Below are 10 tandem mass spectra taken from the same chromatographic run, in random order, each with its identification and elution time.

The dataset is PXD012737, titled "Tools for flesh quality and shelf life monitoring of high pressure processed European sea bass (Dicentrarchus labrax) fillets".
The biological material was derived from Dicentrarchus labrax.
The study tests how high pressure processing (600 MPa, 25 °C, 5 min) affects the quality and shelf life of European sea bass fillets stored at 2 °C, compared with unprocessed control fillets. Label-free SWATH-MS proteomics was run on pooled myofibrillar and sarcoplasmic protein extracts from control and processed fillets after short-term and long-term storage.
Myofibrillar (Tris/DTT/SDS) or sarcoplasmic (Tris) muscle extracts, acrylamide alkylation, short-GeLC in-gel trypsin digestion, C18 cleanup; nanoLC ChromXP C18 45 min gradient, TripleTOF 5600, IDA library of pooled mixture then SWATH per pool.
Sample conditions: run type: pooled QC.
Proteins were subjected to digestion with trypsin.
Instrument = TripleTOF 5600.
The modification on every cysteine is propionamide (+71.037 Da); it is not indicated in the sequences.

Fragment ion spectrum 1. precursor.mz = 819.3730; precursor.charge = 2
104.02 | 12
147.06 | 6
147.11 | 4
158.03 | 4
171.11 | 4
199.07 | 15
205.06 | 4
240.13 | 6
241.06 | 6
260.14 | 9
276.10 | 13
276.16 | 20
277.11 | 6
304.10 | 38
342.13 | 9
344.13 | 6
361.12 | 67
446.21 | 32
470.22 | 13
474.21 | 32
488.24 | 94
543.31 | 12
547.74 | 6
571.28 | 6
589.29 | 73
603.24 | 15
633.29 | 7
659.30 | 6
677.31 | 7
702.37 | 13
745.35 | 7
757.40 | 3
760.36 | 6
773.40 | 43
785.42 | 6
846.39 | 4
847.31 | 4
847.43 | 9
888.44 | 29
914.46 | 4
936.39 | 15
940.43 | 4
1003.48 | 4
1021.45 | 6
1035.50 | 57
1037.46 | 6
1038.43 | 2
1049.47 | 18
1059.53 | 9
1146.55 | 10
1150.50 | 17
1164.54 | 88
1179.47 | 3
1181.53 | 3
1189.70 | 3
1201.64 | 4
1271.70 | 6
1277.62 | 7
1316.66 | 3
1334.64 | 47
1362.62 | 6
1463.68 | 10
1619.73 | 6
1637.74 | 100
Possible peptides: {"CEGIEFDAITPDEK": "99%"}
Explained peaks: y1 147.11; y2 276.16; y4 488.24; y5 589.29; y6 702.37; y7 773.40; y8 888.44; y9 1035.50; y10 1164.54; y11 1277.62; y12 1334.64; y13 1463.68; b2 304.10; b3 361.12; b4 474.21; b5 603.24; b8 936.39; b9 1049.47; b10 1150.50; y4-18 470.22; y5-18 571.28; y10-18 1146.55; y12-17^2 659.30; b7-18 847.31; a1 147.06; a2 276.10; prec 1637.74; int PDE 342.13
Retention time: 20.3 min

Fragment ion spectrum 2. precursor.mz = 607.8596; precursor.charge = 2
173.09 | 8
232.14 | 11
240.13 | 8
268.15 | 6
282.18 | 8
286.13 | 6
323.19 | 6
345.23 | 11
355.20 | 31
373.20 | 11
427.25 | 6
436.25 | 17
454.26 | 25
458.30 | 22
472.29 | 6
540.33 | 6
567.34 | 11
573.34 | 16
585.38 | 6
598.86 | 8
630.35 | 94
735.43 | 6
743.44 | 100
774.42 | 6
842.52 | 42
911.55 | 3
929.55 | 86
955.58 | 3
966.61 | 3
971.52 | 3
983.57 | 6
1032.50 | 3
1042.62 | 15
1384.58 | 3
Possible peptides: {"ATLSVLGDILGR": "99%"}
Explained peaks: y2 232.14; y3 345.23; y4 458.30; y5 573.34; y6 630.35; y7 743.44; y8 842.52; y9 929.55; y10 1042.62; b5 472.29; b10 983.57; y9-18 911.55; b4-18 355.20; b5-18 454.26; b6-18 567.34; a10 955.58; prec-18^2 598.86
Retention time: 36.2 min

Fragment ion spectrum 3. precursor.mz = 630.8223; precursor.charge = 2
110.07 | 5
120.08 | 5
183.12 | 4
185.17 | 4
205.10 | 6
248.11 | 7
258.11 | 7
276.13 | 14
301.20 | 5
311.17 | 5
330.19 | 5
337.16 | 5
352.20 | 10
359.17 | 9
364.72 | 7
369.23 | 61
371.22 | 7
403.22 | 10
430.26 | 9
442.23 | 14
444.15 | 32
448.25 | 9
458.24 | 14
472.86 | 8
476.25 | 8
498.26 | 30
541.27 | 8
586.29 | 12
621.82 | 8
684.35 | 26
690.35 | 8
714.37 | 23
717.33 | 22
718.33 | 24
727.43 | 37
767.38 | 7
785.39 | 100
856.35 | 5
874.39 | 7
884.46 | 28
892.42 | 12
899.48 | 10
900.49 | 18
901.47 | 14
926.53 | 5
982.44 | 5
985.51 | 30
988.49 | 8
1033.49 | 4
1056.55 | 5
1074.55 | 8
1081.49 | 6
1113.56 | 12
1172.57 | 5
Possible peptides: {"FGATVTWEPPR": "99%"}
Explained peaks: y3 369.23; y4 498.26; y5 684.35; y6 785.39; y7 884.46; y8 985.51; y9 1056.55; y10 1113.56; b3 276.13; b5 476.25; b8 892.42; y3-17 352.20; y6-18 767.38; b4-18 359.17; b5-18 458.24; prec-18^2 621.82
Retention time: 18.3 min

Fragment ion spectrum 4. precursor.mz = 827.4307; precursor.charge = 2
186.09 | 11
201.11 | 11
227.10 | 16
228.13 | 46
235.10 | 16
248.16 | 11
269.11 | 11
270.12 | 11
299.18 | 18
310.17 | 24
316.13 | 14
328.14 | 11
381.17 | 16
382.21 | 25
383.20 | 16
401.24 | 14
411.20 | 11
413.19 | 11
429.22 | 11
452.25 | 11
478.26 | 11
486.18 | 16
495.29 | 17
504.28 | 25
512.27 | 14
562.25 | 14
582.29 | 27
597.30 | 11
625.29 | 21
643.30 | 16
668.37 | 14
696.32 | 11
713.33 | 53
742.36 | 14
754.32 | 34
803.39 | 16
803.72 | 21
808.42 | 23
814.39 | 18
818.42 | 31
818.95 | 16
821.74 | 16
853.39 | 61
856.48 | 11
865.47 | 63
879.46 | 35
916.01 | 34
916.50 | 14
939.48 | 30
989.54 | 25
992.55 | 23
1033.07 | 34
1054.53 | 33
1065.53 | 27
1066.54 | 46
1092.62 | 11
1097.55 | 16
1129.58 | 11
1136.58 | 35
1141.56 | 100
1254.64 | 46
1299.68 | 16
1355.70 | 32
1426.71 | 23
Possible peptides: {"LNATISDLIMGNTYK": "99%"}
Explained peaks: y2 310.17; y5 582.29; y6 713.33; y8 939.48; y9 1054.53; y10 1141.56; y11 1254.64; y12 1355.70; y13 1426.71; b2 228.13; b11 1129.58; y7-18 808.42; b4-18 382.21; b5-18 495.29; prec-18^2 818.42
Retention time: 30.9 min

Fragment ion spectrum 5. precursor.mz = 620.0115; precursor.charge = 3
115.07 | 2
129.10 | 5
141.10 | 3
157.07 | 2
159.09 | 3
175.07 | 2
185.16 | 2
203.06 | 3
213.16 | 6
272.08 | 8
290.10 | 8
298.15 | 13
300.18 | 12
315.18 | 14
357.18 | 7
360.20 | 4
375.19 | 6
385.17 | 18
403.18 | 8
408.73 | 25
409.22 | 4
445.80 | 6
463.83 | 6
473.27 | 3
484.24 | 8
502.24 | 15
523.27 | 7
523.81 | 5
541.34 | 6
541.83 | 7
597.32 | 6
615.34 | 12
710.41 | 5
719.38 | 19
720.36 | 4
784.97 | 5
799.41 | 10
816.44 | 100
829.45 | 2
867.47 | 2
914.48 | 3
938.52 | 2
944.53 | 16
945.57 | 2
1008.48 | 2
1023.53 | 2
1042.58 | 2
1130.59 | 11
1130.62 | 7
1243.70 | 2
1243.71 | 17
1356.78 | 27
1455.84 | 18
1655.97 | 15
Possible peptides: {"SDSLVLLWKPPVYQGR": "99%"}
Explained peaks: y3 360.20; y4 523.27; y6 719.38; y7 816.44; y7^2 408.73; y8 944.53; y9 1130.62; y10 1243.70; y11 1356.78; y12 1455.84; y13^2 784.97; y14 1655.97; b3 290.10; b4 403.18; b5 502.24; b6 615.34; b8 914.48; b9 1042.58; y7-17 799.41; b3-18 272.08; b4-18 385.17; b5-18 484.24; b6-18 597.32; b7-18 710.41; a4 375.19; int LV-28 185.16; int LV 213.16; int WK 315.18; Imm-W 159.09
Retention time: 30.7 min

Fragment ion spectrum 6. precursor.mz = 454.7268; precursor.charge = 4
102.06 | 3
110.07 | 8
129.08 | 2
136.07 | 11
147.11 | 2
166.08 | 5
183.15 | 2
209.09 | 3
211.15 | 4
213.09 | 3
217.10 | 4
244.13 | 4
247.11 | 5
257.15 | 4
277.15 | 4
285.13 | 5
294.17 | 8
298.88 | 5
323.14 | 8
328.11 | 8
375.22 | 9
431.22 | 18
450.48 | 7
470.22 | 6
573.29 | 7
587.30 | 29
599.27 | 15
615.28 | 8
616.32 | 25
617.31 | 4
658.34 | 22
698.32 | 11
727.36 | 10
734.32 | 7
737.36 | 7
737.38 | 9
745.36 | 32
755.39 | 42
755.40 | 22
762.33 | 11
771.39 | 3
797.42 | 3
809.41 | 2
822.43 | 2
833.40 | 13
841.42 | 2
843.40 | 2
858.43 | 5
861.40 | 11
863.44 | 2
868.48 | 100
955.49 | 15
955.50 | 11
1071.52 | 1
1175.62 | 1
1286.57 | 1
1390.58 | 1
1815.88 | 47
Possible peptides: {"VM[Oxidation]VHTNYPLEGQHFK": "99%"}
Explained peaks: y1 147.11; y5 616.32; y6 745.36; y7 858.43; y8 955.50; b2 247.11; b6 698.32; b7 861.40; b9 1071.52; y2-17 277.15; y6-18 727.36; y7-17 841.42; y11-18^2 658.34; a7 833.40; prec 1815.88; int GQH 323.14; Imm-E 102.06; Imm-H 110.07; Imm-Y 136.07
Retention time: 7.4 min

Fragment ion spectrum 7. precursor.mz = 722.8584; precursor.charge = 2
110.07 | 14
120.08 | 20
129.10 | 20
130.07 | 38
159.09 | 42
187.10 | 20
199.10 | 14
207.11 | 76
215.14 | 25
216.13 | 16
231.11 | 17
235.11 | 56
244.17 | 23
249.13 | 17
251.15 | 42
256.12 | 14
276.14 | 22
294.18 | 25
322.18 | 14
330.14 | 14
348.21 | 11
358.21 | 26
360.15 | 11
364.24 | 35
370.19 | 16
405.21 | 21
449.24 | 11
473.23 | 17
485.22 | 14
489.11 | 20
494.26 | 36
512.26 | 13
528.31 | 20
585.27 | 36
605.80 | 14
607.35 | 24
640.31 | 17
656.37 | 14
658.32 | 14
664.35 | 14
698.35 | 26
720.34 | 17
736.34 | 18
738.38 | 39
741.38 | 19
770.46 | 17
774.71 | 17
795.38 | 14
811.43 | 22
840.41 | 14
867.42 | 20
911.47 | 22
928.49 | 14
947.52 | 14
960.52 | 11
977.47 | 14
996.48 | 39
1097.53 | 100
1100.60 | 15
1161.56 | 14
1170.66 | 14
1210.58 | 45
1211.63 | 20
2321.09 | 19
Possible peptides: {"SFLTEEMIAEFK": "99%"}
Explained peaks: y2 294.18; y4 494.26; y5 607.35; y6 738.38; y7 867.42; y8 996.48; y9 1097.53; y10 1210.58; y10^2 605.80; b2 235.11; b4 449.24; y1-18 129.10; y3-18 405.21; a2 207.11; Imm-F 120.08
Retention time: 34.9 min

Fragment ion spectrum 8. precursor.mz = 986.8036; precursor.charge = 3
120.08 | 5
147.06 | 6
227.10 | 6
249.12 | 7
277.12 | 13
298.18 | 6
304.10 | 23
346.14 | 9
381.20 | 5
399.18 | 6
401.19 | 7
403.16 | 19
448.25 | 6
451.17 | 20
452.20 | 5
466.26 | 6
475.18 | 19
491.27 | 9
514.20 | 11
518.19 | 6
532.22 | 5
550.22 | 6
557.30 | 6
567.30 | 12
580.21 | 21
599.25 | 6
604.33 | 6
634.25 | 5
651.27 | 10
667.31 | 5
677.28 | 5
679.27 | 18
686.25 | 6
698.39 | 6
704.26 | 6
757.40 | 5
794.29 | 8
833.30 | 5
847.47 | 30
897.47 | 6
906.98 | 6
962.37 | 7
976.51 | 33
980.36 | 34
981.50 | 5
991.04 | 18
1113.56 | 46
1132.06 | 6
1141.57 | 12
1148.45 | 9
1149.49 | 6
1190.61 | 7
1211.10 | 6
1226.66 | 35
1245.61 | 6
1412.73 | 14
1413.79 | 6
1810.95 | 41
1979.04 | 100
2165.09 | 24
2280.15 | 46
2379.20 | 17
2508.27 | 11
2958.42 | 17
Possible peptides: {"FECEVDGEPAPSITWLHEGSVIGSTAR": "99%"}
Explained peaks: y6 604.33; y9 847.47; y10 976.51; y11 1113.56; y12 1226.66; y13 1412.73; y14^2 757.40; y17 1810.95; y19 1979.04; y21 2165.09; y22 2280.15; y23 2379.20; y24 2508.27; b2 277.12; b3 451.17; b4 580.21; b5 679.27; b6 794.29; b8 980.36; b10 1148.45; y17-17^2 897.47; y19-17^2 981.50; y22-17^2 1132.06; y24-18^2 1245.61; b7-18 833.30; b8-18 962.37; a2 249.12; prec 2958.42; int EP 227.10; int PSI 298.18; int EC 304.10; int CEV 403.16; int CEVD 518.19; int PSITWL 698.39; Imm-F 120.08
Retention time: 30.2 min

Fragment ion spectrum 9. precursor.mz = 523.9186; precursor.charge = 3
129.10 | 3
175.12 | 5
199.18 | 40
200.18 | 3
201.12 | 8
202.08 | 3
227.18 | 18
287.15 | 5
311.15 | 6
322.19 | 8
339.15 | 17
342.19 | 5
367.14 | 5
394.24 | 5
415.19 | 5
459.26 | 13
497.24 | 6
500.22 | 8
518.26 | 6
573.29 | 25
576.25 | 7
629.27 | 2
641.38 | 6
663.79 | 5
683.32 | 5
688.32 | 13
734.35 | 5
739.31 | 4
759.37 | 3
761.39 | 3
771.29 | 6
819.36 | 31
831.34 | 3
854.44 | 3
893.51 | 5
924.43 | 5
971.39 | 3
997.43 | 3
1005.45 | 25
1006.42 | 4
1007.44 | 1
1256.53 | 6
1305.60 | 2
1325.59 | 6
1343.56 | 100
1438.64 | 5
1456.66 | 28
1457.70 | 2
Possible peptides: {"LLSGGHWMDNHFR": "99%"}
Explained peaks: y1 175.12; y2 322.19; y4 573.29; y4^2 287.15; y5 688.32; y6 819.36; y7 1005.45; y10 1256.53; y11 1343.56; y12 1456.66; b2 227.18; y12-18 1438.64; a2 199.18; int LS 201.12; int SGG 202.08; int DNH 367.14
Retention time: 11.8 min

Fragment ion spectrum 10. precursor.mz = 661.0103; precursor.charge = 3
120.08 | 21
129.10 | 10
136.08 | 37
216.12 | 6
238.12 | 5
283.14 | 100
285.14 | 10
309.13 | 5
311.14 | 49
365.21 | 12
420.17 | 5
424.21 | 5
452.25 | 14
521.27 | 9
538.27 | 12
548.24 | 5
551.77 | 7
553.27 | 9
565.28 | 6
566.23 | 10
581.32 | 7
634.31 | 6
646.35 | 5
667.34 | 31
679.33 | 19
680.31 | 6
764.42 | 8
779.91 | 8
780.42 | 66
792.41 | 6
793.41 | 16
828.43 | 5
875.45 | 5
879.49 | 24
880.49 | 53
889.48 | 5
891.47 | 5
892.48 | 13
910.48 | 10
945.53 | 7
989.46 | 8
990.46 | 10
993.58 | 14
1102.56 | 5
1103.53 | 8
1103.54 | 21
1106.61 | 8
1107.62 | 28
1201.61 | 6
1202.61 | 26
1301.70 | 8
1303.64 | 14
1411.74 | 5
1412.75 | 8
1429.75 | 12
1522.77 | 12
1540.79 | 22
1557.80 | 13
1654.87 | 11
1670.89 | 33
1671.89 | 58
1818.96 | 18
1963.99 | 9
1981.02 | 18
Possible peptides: {"YFIEQGHNIVLSQSFAK": "99%"}
Explained peaks: y3 365.21; y4 452.25; y6 667.34; y7 780.42; y8 879.49; y10 1106.61; y14 1557.80; y15 1670.89; b2 311.14; b4 553.27; b8 989.46; b9^2 551.77; b10 1201.61; y13-17 1411.74; y14-17 1540.79; a2 283.14; prec 1981.02; int GHN 309.13; Imm-F 120.08; Imm-Y 136.08; b8 iso1 990.46; y13-17 iso1 1412.75; y15 iso1 1671.89
Retention time: 21.6 min